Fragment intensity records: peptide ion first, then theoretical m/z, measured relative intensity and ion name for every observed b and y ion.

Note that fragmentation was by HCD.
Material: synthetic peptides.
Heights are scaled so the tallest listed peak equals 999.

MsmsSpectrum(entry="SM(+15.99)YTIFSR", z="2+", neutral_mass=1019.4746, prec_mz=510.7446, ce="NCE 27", peak_mz=np.array([175.119, 235.075, 262.151, 393.711, 398.138, 409.219, 467.229, 499.186, 522.303, 612.270, 623.351, 759.338, 786.414, 933.450]), height=np.array([25, 430, 53, 9, 73, 180, 47, 38, 170, 8, 368, 3, 999, 4]), label=["y1", "b2", "y2", "y6(2+)", "b3", "y3", "y7(2+)", "b4", "y4", "b5", "y5", "b6", "y6", "y7"])

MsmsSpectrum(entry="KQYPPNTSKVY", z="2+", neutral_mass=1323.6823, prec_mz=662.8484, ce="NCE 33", peak_mz=np.array([182.081, 257.161, 281.150, 299.166, 409.245, 415.214, 420.224, 453.240, 496.277, 517.277, 522.777, 534.772, 572.311, 597.324, 614.330, 711.367, 728.373, 808.420, 829.420, 905.473, 916.452, 1044.547, 1068.536, 1196.595]), height=np.array([92, 139, 148, 11, 76, 22, 585, 117, 42, 58, 19, 10, 332, 31, 10, 45, 68, 154, 108, 999, 273, 174, 273, 32]), label=["y1", "b2", "y2", "y5(2+)", "y3", "b7(2+)", "b3", "y8(2+)", "y4", "b4", "b9(2+)", "y9(2+)", "b10(2+)", "y5", "b5", "y6", "b6", "y7", "b7", "y8", "b8", "b9", "y9", "y10"])

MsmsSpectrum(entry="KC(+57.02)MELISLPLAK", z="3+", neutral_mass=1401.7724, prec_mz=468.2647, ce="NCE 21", peak_mz=np.array([147.113, 214.647, 218.150, 271.189, 275.112, 314.705, 331.234, 331.654, 371.247, 388.196, 420.173, 428.287, 431.712, 488.254, 536.780, 541.371, 549.216, 628.403, 662.300, 741.487, 775.384, 854.571, 862.416, 975.500]), height=np.array([10, 37, 19, 10, 13, 30, 4, 33, 84, 29, 12, 378, 47, 3, 3, 94, 186, 999, 865, 122, 93, 4, 56, 10]), label=["y1", "y4(2+)", "y2", "y5(2+)", "b4(2+)", "y6(2+)", "y3", "b5(2+)", "y7(2+)", "b6(2+)", "b3", "y4", "b7(2+)", "b8(2+)", "b9(2+)", "y5", "b4", "y6", "b5", "y7", "b6", "y8", "b7", "b8"])

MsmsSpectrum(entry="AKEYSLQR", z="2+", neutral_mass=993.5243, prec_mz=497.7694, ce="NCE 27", peak_mz=np.array([175.119, 200.139, 303.178, 329.182, 333.682, 398.203, 416.262, 462.251, 492.245, 503.294, 666.357, 795.400]), height=np.array([146, 268, 29, 139, 70, 19, 28, 256, 53, 158, 440, 999]), label=["y1", "b2", "y2", "b3", "y5(2+)", "y6(2+)", "y3", "y7(2+)", "b4", "y4", "y5", "y6"])

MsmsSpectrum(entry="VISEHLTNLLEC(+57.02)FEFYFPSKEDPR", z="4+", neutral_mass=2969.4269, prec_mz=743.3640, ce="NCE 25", peak_mz=np.array([175.119, 213.160, 272.172, 300.192, 340.192, 387.199, 414.714, 447.738, 488.248, 504.280, 521.249, 560.822, 566.293, 569.780, 574.592, 617.607, 625.343, 643.314, 655.301, 679.377, 692.996, 705.358, 707.836, 731.010, 780.425, 781.370, 828.421, 843.414, 861.385, 894.468, 920.099, 925.906, 957.793, 975.489, 982.448, 1007.552, 1120.636, 1138.553, 1249.679, 1285.621, 1409.709]), height=np.array([18, 112, 999, 6, 10, 14, 50, 105, 47, 286, 18, 107, 27, 60, 68, 40, 91, 169, 57, 30, 10, 37, 224, 10, 38, 285, 135, 19, 430, 237, 185, 579, 29, 46, 135, 402, 109, 24, 63, 22, 20]), label=["y1", "b2", "y2", "b3", "b6(2+)", "y3", "y7(2+)", "b8(2+)", "y8(2+)", "b9(2+)", "y12(3+)", "b10(2+)", "b5", "y9(2+)", "y13(3+)", "y14(3+)", "b11(2+)", "y10(2+)", "y15(3+)", "b6", "y16(3+)", "b12(2+)", "y11(2+)", "y17(3+)", "b7", "y12(2+)", "y7", "b14(2+)", "y13(2+)", "b8", "y22(3+)", "y14(2+)", "y23(3+)", "y8", "y15(2+)", "b9", "b10", "y9", "b11", "y10", "b12"])

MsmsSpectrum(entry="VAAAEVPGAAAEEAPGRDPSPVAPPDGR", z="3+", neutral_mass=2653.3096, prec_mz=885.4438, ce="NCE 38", peak_mz=np.array([171.113, 175.119, 232.140, 242.150, 271.140, 313.187, 347.167, 442.230, 444.220, 541.273, 612.310, 632.326, 709.363, 744.881, 808.431, 809.403, 873.924, 895.463, 909.442, 944.961, 980.480, 992.516, 1008.990, 1057.517, 1057.529, 1107.051, 1107.543, 1171.572, 1207.091, 1242.609]), height=np.array([355, 94, 999, 355, 18, 141, 12, 233, 46, 278, 91, 13, 81, 166, 80, 91, 28, 19, 58, 46, 20, 620, 62, 665, 665, 85, 114, 45, 15, 25]), label=["b2", "y1", "y2", "b3", "y5(2+)", "b4", "y3", "b5", "y4", "y5", "y6", "y12(2+)", "y14(2+)", "y15(2+)", "y8", "y16(2+)", "y17(2+)", "y9", "y18(2+)", "y19(2+)", "y20(2+)", "y10", "y21(2+)", "y22(2+)", "b23(2+)", "y23(2+)", "y11", "y24(2+)", "y25(2+)", "y26(2+)"])

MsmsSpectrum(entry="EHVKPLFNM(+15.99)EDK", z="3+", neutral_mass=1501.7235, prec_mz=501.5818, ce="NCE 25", peak_mz=np.array([147.113, 262.140, 267.109, 269.613, 296.166, 326.634, 352.708, 366.177, 391.182, 400.168, 426.242, 483.264, 494.272, 505.237, 538.218, 556.781, 569.284, 618.818, 621.303, 652.261, 678.816, 687.348, 704.409, 799.329, 851.477, 912.413, 965.520, 1009.466]), height=np.array([365, 724, 789, 13, 20, 120, 127, 255, 84, 188, 141, 41, 61, 676, 210, 79, 999, 963, 208, 527, 222, 63, 38, 387, 27, 40, 9, 411]), label=["y1", "y2", "b2", "y4(2+)", "b5(2+)", "y5(2+)", "b6(2+)", "b3", "y3", "y6(2+)", "b7(2+)", "b8(2+)", "b4", "y8(2+)", "y4", "b9(2+)", "y9(2+)", "y10(2+)", "b10(2+)", "y5", "b11(2+)", "y11(2+)", "b6", "y6", "b7", "y7", "b8", "y8"])

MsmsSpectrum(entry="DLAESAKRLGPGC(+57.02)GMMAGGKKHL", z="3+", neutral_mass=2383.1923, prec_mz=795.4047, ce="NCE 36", peak_mz=np.array([132.102, 229.118, 269.161, 300.155, 397.256, 429.198, 436.235, 516.230, 525.351, 582.372, 639.394, 710.431, 835.426, 841.471, 871.463, 899.474, 934.992, 978.508, 984.547, 994.479, 1029.533, 1041.569, 1043.029, 1058.527, 1078.548, 1246.585]), height=np.array([17, 810, 999, 298, 155, 51, 20, 22, 23, 27, 86, 94, 67, 67, 45, 59, 42, 129, 50, 31, 46, 33, 73, 53, 87, 25]), label=["y1", "b2", "y2", "b3", "y3", "b4", "b8(2+)", "b5", "y4", "y5", "y6", "y7", "y16(2+)", "y8", "b8", "y17(2+)", "y18(2+)", "y19(2+)", "b9", "b20(2+)", "y10", "b10", "y20(2+)", "b21(2+)", "y21(2+)", "y12"])

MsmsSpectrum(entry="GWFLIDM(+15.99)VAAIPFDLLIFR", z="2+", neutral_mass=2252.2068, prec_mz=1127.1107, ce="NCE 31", peak_mz=np.array([175.119, 244.108, 322.187, 391.176, 435.271, 504.261, 661.440, 776.466, 1020.588, 1133.672, 1204.709, 1275.746, 1374.814]), height=np.array([86, 246, 88, 397, 56, 126, 266, 39, 999, 240, 242, 365, 103]), label=["y1", "b2", "y2", "b3", "y3", "b4", "y5", "y6", "y8", "y9", "y10", "y11", "y12"])